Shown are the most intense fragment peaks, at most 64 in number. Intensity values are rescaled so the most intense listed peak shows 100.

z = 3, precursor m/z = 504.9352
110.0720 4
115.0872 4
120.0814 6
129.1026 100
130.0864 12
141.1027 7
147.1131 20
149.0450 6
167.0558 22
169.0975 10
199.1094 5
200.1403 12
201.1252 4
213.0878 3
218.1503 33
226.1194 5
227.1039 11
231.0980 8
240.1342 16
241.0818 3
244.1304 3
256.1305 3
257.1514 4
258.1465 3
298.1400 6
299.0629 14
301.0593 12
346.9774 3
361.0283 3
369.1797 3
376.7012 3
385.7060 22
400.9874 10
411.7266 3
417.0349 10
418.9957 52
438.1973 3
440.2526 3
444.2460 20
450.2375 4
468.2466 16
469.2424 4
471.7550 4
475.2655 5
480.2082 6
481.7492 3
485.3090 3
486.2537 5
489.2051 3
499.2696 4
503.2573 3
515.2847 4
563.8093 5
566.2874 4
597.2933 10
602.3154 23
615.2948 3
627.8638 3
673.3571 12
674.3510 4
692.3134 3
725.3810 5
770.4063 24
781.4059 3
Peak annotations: y1 +K = 147.11; y2 +A = 218.15; y4 +PE = 444.25; y5 +A = 515.28; y5++ = 258.15; y6 +S = 602.32; y7 +A = 673.36; y8 +P = 770.41; y8++ = 385.71; y11++ +VEK = 563.81; y12++ +K = 627.86; b4 = 486.25; b5 +E = 615.29; y1-H2O = 129.10; y1-NH3 = 130.09; y2-H2O = 200.14; y2-NH3 = 201.13; y8-H2O++ = 376.70; b2-H2O = 241.08; b3-H2O = 369.18; b4-H2O = 468.25; b5-H2O = 597.29; b6-H2O = 725.38; b7-H2O++ = 411.73; a2 = 231.10; internal PAS = 256.13; internal APE = 298.14; internal KVEK = 485.31
Assignment: EEKVEKPASAPEAK
Confidence in the match: 0.99
Chemical formula: C65H109N17O24
Calculated mass: 1511.7831 Da
Error: +0.4 ppm
Explained intensity: 58%
Bonds covered: 11 of 13
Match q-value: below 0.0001
Precursor neutral mass: 1511.784 Da
Order not shown by the fragments: P11-E12

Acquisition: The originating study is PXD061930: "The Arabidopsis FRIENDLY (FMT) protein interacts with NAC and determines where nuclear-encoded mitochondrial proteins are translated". Material from Arabidopsis thaliana was analysed. Sample conditions: material: seedlings; time: 8 days growth, 6 h biotin labelling; medium: liquid medium; extract: streptavidin-purified biotinylated proteins, on-bead trypsin digest. The proteins had been digested by trypsin. The mass spectrometer was Q Exactive Plus.